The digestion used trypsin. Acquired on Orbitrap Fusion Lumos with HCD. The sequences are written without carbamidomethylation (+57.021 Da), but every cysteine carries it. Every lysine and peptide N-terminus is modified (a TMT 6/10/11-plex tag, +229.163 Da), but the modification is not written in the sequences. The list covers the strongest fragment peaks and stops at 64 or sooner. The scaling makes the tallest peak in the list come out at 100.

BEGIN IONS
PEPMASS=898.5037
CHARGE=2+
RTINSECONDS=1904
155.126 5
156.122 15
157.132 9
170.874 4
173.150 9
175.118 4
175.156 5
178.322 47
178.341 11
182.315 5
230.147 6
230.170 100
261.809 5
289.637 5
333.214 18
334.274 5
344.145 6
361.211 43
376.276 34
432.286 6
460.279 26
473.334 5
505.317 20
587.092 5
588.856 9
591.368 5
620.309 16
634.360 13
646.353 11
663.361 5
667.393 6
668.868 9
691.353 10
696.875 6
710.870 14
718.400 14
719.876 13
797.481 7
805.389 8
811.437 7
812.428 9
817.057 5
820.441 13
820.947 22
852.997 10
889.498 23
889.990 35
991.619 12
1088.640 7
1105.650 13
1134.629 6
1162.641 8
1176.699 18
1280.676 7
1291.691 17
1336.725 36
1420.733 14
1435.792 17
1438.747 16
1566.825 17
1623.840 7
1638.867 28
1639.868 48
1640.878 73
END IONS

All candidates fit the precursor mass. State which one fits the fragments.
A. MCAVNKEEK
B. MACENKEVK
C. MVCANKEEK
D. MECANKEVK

C (MVCANKEEK).

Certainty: firm, 99%
Fragment annotation: 230.170 whole tag, 333.214 a1, 361.211 b1, 376.276 y1, 432.286 a2, 460.279 b2, 505.317 y2, 588.856 y6++, 620.309 b3, 634.360 y3, 646.353 b7++, 668.868 y7++, 691.353 b4, 710.870 b8++, 718.400 y8++, 805.389 b5, 889.498 precursor-H2O++, 889.990 precursor-NH3++, 991.619 y4, 1088.640 y5-NH3, 1162.641 b6, 1176.699 y6, 1291.691 b7, 1336.725 y7, 1420.733 b8, 1435.792 y8